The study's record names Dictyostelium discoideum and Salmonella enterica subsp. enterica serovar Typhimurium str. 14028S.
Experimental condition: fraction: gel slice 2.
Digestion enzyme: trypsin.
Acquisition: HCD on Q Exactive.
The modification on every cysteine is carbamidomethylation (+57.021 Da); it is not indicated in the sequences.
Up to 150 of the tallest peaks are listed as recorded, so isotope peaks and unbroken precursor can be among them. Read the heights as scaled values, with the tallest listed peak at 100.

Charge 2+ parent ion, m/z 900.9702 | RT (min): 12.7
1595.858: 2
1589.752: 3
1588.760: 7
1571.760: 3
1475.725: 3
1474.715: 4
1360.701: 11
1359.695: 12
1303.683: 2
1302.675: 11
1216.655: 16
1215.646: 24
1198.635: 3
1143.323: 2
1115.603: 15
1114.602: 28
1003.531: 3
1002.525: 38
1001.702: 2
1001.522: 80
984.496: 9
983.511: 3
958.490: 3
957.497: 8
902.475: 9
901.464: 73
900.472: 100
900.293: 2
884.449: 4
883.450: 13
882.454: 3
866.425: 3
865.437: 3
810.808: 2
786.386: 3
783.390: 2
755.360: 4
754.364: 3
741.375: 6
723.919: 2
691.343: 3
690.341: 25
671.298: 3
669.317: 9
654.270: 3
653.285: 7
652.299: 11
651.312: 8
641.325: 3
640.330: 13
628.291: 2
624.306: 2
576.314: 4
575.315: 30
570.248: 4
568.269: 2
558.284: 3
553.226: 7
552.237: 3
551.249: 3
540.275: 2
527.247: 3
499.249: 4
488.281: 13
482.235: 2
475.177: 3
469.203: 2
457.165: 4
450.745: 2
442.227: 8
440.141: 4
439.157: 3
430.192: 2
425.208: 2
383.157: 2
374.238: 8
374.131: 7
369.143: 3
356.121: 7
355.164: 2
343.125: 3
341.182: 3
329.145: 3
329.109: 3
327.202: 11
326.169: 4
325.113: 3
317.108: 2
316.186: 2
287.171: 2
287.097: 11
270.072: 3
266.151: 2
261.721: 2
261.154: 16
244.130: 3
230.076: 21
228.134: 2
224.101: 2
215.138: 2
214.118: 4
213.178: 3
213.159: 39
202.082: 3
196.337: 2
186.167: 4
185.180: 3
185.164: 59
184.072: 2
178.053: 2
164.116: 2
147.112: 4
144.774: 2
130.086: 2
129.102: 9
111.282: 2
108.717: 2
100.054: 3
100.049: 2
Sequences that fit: {"LVNDGSTITPIDSNLNK": "secure"}
Chemical formula: C76H129N21O29
Calculated mass: 1799.9265 Da
Precursor error: -0.4 ppm
Backbone bonds with an ion: 14 of 16
Source protein: Uncharacterized protein (DDB_G0287833, Q54JR7)
Protein positions: 408-424
Neutral mass: 1799.926 Da
Stretches of unproven order: L1-V2, P10-I11
Identified fragments: 1001.522 (y9), 185.164 (a2), 213.159 (b2), 1002.525 (y9 13C), 575.315 (y5), 1114.602 (y10), 690.341 (y6), 1215.646 (y11), 230.076 (internal ND), 261.154 (y2), 1216.655 (y11 13C), 1115.603 (y10 13C), 640.330 (internal PIDSNL), 883.450 (b9-H2O), 488.281 (y4), 1359.695 (y13), 287.097 (internal NDG), 327.202 (b3), 1360.701 (y13 13C), 1302.675 (y12), 129.102 (y1-H2O), 984.496 (y9-NH3), 669.317 (b7-H2O), 442.227 (b4), 374.238 (y3), 1588.760 (y15), 374.131 (internal NDGS), 576.314 (y5 13C), 326.169 (internal PID), 499.249 (b5), 1474.715 (y14), 214.118 (internal VN), 186.167 (a2 13C), 884.449 (b9-H2O 13C), 147.112 (y1), 1589.752 (y15 13C), 202.082 (internal SN), 1003.531 (y9 13C2), 691.343 (y6 13C), 329.145 (internal VND), 882.454 (y8-H2O), 527.247 (internal PIDSN), 786.386 (y7-NH3), 1198.635 (y11-NH3), 1475.725 (y14 13C), 1571.760 (y15-NH3), 558.284 (y5-NH3), 983.511 (y9-H2O), 244.130 (y2-NH3), 450.745 (y8++), 1303.683 (y12 13C), 228.134 (internal NL), 430.192 (internal IDSN), 130.086 (y1-NH3), 783.390 (b8-NH3), 317.108 (internal DSN), 425.208 (b4-NH3), 215.138 (internal TI), 184.072 (internal SN-H2O), 316.186 (internal TIT), 568.269 (b6-H2O)